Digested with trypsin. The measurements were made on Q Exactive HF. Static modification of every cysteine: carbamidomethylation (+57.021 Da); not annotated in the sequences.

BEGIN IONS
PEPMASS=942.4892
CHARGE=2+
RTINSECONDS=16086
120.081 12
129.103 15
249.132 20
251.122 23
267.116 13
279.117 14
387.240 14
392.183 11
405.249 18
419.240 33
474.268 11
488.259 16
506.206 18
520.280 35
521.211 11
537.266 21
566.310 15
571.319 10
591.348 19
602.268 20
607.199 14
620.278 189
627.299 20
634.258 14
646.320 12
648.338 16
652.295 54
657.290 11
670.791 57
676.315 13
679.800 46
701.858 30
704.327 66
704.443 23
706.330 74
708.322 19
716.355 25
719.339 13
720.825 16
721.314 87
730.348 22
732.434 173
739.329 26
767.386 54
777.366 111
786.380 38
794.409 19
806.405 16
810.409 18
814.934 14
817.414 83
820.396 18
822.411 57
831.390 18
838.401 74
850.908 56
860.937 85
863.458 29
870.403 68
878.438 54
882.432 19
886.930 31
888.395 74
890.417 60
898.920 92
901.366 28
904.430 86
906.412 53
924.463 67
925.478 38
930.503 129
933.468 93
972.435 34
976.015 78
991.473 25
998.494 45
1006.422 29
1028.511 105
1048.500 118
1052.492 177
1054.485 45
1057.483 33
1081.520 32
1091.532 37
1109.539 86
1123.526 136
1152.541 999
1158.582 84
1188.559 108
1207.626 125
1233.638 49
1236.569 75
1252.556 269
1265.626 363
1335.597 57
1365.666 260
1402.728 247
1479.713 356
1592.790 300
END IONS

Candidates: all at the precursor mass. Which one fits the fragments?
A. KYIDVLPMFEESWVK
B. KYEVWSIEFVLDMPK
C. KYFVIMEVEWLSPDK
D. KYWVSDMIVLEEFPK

The answer is A.

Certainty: very high
Fragment matches: 648.34 (y5) | 777.37 (y6) | 924.46 (y7) | 1152.54 (y9) | 1265.63 (y10) | 1479.71 (y12) | 1592.79 (y13) | 878.44 (y14^2+) | 405.25 (b3) | 520.28 (b4) | 732.43 (b6) | 1365.67 (b11) | 129.10 (y1-18) | 387.24 (b3-18) | 933.47 (parent-18^2+) | 392.18 (int YID) | 634.26 (int PMFEE) | 120.08 (imm(F))
Another precursor seems to contribute: MFFGGDDDFGPFGSVGM(ox)GSHSNFPFR [z=3] - 279.12 (b2) | 419.24 (y3) | 566.31 (y4) | 767.39 (y6) | 991.47 (y8) | 1048.50 (y9) | 1252.56 (y11)